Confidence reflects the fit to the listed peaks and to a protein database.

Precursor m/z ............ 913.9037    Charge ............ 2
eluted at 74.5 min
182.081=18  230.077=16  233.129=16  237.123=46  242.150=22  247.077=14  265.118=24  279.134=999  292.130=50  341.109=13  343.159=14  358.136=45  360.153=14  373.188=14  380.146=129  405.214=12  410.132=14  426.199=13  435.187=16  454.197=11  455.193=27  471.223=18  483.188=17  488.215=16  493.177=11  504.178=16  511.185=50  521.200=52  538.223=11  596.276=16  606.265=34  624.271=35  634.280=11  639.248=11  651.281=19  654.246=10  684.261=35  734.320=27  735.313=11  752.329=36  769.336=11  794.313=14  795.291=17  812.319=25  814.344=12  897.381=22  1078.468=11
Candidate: TYDMIQYYQNDIPY (high)
Modified residues: none | Elemental formula: C84H115N17O27S | Calculated mass: 1825.7869 Da | Backbone bonds with an ion: 7 of 13 | Protein match: Phosphatidylinositol 4-kinase alpha (PI4KA, P42356) | Residues: 2089-2102 | Organism: Homo sapiens | Measured neutral mass: 1825.793 Da | Order not shown by the fragments: T1-Y2, Y7-I12
Peak assignments:
- 182.081: y1
- 279.134: y2
- 265.118: b2
- 380.146: b3
- 511.185: b4
- 624.271: b5
- 752.329: b6
- 493.177: b4-H2O
- 606.265: b5-H2O
- 734.320: b6-H2O
- 897.381: b7-H2O
- 237.123: a2
- 483.188: a4
- 596.276: a5
- 230.077: int. ND
- 242.150: int. IQ
- 247.077: int. DM
- 292.130: int. QY
- 343.159: int. NDI
- 358.136: int. QND
- 373.188: int. MIQ
- 405.214: int. IQY
- 455.193: int. QYY
- 471.223: int. QNDI
- 488.215: int. DMIQ
- 521.200: int. YQND

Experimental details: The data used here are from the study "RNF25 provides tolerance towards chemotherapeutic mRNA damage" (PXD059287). Sample source (organism): Homo sapiens. Sample conditions: strain: HAP1; material: cells; dose: 5 µM; time: 4 hours; extract: diGly (ubiquitin remnant) peptide enrichment. Digestion was done with trypsin. The measurements used Q Exactive Plus as the mass spectrometer and HCD for fragmentation.